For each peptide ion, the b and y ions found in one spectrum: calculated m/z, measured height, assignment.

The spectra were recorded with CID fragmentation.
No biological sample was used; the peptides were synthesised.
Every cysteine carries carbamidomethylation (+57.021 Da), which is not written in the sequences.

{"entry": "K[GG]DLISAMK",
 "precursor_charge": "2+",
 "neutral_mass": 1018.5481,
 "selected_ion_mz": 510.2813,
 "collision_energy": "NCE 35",
 "mzs": [147.1128,218.6149,278.1533,349.1904,358.1721,371.7083,389.2124,436.2224,437.2286,471.2562,549.3065,584.3402,662.3906,671.3723,742.4094,777.4175,873.4499],
 "intensities": [7,1,7,6,13,2,13,39,7,15,13,19,100,14,19,26,26],
 "assignment": ["y1","y4 2+","y2","y3","b2","b6 2+","y7 2+","y4","b7 2+","b3","y5","b4","y6","b5","b6","y7","b7"]}

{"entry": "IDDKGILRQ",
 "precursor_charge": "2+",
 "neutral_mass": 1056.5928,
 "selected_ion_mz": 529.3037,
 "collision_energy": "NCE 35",
 "mzs": [229.1183,303.1775,344.1452,357.7347,415.2481,416.2616,456.2691,472.2402,472.7616,586.3671,642.3457,714.4621,755.4298,829.4890,911.5309,944.5160],
 "intensities": [3,6,5,17,100,22,14,25,11,68,7,8,3,8,3,3],
 "assignment": ["b2","y2","b3","y6 2+","y7 2+","y3","b8 2+","b4","y8 2+","y5","b6","y6","b7","y7","b8","y8"]}

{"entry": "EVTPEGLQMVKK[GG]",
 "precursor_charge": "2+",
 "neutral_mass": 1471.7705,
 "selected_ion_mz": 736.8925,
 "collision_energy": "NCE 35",
 "mzs": [229.1183,261.1557,330.1660,389.2507,427.2187,488.3191,523.7868,556.2613,572.3132,606.8183,613.2828,619.3596,622.8370,672.3712,726.3668,747.4182,854.4254,860.5023,917.5237,985.4659,1046.5663,1084.5343,1143.6190,1212.6293,1244.6667],
 "intensities": [2,2,3,10,2,5,4,2,100,2,7,12,63,8,2,9,3,4,12,2,3,5,25,1,4],
 "assignment": ["b2","y1","b3","y2","b4","y3","y8 2+","b5","y9 2+","b11 2+","b6","y4","y10 2+","y11 2+","b7","y5","b8","y6","y7","b9","y8","b10","y9","b11","y10"]}

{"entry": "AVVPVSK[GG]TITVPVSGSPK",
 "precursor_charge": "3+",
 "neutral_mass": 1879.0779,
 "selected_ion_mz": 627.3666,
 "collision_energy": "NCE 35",
 "mzs": [270.1812,336.1898,385.7240,388.2191,466.3024,475.2511,505.3057,553.3344,555.8295,574.3195,605.3637,653.8901,671.3723,707.8986,746.9403,770.4407,775.4510,805.9592,855.4935,871.4883,1009.6041,1209.7201],
 "intensities": [12,12,2,1,2,2,4,1,6,2,18,1,67,1,2,4,1,100,6,9,1,2],
 "assignment": ["b3","y7 2+","y8 2+","y4","b5","y5","b9 2+","b6","b10 2+","y6","b11 2+","b12 2+","y7","y13 2+","b14 2+","y8","b15 2+","y15 2+","y16 2+","y9","b9","b11"]}

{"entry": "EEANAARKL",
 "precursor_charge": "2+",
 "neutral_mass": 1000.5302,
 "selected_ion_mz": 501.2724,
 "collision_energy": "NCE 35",
 "mzs": [259.0925,260.1969,279.6897,330.1296,336.7112,371.6776,372.2298,416.2980,435.7250,436.7511,444.1725,487.3351,515.2096,558.3722,672.4152,742.3478,743.4523,870.4428],
 "intensities": [21,20,2,13,8,6,100,10,39,42,97,60,4,21,34,17,45,16],
 "assignment": ["b2","y2","y5 2+","b3","y6 2+","b7 2+","y7 2+","y3","b8 2+","y8 2+","b4","y4","b5","y5","y6","b7","y7","b8"]}